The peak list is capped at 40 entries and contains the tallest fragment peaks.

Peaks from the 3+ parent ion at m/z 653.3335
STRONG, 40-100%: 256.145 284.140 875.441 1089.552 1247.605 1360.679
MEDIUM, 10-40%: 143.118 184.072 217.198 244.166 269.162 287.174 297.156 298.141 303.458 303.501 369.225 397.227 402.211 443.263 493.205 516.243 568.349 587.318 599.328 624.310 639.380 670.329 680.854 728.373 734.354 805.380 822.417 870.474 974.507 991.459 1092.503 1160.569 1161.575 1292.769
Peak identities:
mz,ion
184.072,b3-H2O
256.145,internal-PW-CO
284.140,internal-PW
297.156,b4-H2O
397.227,internal-IPW
599.328,y5
624.310,y11^2
680.854,y12^2
728.373,y6
822.417,y14^2
875.441,y7
974.507,y8
1089.552,y9
1160.569,y10
1161.575,y10 iso1
1247.605,y11
1360.679,y12
Likeliest peptide: GGSIPWLSADVFETHVSR
Chance of being right: 99%
Next best: n/a
Mods: none; Calculated monoisotopic mass: 1956.9694 Da; Protein match: Queuine tRNA-ribosyltransferase accessory subunit 2 (CG3434, Q9VSZ6); Residues: 38-55; Species: Drosophila melanogaster; Measured neutral mass: 1956.979 Da; Residues whose order the peaks leave open: G1-I4, P5-W6, T14-R18

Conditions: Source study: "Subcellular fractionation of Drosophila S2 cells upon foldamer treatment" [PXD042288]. The sample was prepared from Drosophila melanogaster. Sample conditions: material: cultured cells; medium: Schneider's Drosophila medium; time: 48 h. Protease: trypsin. Instrument: Q Exactive HF (fragmentation by HCD).